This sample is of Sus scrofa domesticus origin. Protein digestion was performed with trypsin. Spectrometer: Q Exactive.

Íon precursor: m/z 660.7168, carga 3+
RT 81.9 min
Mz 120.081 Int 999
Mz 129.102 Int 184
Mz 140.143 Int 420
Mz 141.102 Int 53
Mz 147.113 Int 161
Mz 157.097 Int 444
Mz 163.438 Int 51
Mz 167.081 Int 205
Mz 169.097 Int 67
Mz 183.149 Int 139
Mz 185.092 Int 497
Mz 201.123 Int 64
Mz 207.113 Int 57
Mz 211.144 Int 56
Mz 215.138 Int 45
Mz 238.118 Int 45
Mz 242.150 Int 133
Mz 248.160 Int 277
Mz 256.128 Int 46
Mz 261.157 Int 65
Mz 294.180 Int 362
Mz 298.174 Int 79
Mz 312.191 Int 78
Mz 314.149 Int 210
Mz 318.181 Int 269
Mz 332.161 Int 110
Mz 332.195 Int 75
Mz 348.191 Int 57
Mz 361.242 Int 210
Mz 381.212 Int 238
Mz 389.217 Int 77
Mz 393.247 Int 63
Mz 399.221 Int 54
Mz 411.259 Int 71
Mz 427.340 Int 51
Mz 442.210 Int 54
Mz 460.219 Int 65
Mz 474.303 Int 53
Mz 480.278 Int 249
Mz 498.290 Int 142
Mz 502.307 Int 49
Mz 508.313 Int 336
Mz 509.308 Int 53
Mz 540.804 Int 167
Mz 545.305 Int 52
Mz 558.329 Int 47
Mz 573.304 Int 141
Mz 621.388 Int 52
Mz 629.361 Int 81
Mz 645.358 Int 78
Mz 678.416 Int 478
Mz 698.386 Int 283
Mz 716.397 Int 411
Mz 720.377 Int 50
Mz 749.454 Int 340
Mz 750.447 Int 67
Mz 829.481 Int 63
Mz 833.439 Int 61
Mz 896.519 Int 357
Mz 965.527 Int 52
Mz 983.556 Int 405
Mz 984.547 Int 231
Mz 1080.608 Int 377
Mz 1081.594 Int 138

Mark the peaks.
* 147.113 = y1 +K
* 248.160 = y2 +T
* 361.242 = y3 +L
* 508.313 = y4 +F
* 621.388 = y5 +I
* 678.416 = y6 +G
* 749.454 = y7 +A
* 896.519 = y8 +F
* 983.556 = y9 +S
* 1080.608 = y10 +P
* 540.804 = y10^2+
* 185.092 = b2 +SP
* 298.174 = b3 +I
* 399.221 = b4 +T
* 498.290 = b5 +V
* 645.358 = b6 +F
* 716.397 = b7 +A
* 829.481 = b8 +I
* 129.102 = y1-18
* 167.081 = b2-18
* 381.212 = b4-18
* 480.278 = b5-18
* 698.386 = b7-18
* 157.097 = a2
* 141.102 = int. AP-28
* 169.097 = int. AP
* 183.149 = int. PI-28
* 201.123 = int. TV
* 211.144 = int. PI
* 215.138 = int. IT
* 238.118 = int. APS-18
* 242.150 = int. AGI
* 256.128 = int. APS
* 261.157 = int. IF
* 294.180 = int. PIT-18
* 312.191 = int. PIT
* 314.149 = int. PSF-18
* 318.181 = int. VFA
* 332.161 = int. PSF
* 332.195 = int. FAI
* 348.191 = int. TVF
* 389.217 = int. FAGI
* 411.259 = int. PITV
* 460.219 = int. PSFAG
* 558.329 = int. PITVF
* 573.304 = int. PSFAGI
* 629.361 = int. PITVFA
* 120.081 = imm F

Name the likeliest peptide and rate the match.
1. SPITVFAIAPSFAGIFLTK (0.99)